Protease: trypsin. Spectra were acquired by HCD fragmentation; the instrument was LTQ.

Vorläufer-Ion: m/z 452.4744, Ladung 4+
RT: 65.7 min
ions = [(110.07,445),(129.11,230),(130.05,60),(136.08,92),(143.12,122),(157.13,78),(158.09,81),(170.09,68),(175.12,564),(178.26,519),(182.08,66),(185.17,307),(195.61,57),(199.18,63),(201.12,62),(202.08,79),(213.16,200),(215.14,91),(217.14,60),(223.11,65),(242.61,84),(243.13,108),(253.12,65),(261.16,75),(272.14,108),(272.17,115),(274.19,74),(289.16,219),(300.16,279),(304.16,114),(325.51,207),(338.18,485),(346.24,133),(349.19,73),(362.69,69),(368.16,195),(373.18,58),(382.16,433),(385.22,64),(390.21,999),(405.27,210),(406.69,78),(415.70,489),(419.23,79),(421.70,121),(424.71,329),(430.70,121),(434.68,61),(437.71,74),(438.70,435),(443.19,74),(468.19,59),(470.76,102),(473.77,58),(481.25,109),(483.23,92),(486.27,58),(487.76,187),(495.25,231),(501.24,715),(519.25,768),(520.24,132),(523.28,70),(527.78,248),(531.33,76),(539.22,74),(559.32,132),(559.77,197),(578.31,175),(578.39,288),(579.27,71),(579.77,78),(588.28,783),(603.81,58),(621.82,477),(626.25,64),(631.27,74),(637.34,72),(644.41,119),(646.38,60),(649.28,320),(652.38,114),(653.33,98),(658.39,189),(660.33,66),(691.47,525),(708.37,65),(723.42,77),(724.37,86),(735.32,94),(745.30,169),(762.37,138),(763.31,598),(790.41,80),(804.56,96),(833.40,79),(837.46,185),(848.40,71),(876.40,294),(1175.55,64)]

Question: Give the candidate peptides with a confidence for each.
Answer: SNEHASHILEGLETNR
Reliability: 0.99
Competing matches: n/a

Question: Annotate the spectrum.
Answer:
  110.07 imm. H
  158.09 y1-NH3+
  175.12 y1+
  195.61 y3++
  202.08 b2+
  215.14 int(LE-CO)
  243.13 int(LE)
  272.14 y2-NH3+
  289.16 y2+
  300.16 int(LEG)
  338.18 int(SHI)
  373.18 y3-NH3+
  382.16 b7++
  390.21 y3+
  438.70 b8++
  468.19 b4+
  495.25 b9++
  501.24 y4-H2O+
  519.25 y4+
  539.22 b5+
  559.77 b10++
  579.27 b11-H2O++
  579.77 b11-H2O++ iso1
  588.28 b11++
  626.25 b6+
  735.32 a7+
  745.30 b7-H2O+
  763.31 b7+
  848.40 a8+
  876.40 b8+
  1175.55 b11+

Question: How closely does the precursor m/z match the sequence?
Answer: Since the calculated m/z is 452.4737, the error works out to +1.6 ppm.

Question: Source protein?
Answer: Alpha-galactosidase (Melibiase) protein (agaL1, Q2K084), residues 318 to 333.

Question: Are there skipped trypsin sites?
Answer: None.

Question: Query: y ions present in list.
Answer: y1, y2, y3 and y4.